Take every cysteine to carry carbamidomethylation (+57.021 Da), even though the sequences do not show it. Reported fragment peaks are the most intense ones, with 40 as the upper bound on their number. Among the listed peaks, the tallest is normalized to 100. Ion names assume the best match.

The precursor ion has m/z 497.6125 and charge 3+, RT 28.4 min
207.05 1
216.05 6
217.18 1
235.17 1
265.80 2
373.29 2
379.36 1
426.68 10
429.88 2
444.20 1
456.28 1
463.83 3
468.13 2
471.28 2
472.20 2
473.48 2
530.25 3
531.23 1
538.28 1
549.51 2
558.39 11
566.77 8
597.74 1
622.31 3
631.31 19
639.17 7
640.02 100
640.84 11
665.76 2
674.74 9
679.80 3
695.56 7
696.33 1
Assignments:
y8++ 426.68
y12++ 640.02
y11-H2O++ 566.77
b6-H2O 622.31
y12-H2O++ or y12-NH3++ 631.31
First choice: [Gln->pyro-Glu]-QTQLGELPNGPLLK (0.30); alternatively another sequence or form (0.70)
Neutral mass: 1489.816 Da

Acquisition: Taxonomy: Homo sapiens. Conditions of this sample: strain: T47D; material: cell lysate pull-down eluate; medium: DMEM high glucose with 10% fetal bovine serum. Protein digestion was performed with trypsin. The instrument in this experiment was LTQ Orbitrap Velos; ions were fragmented by CID. Fragments were measured at unit resolution, so match them within 0.5 m/z.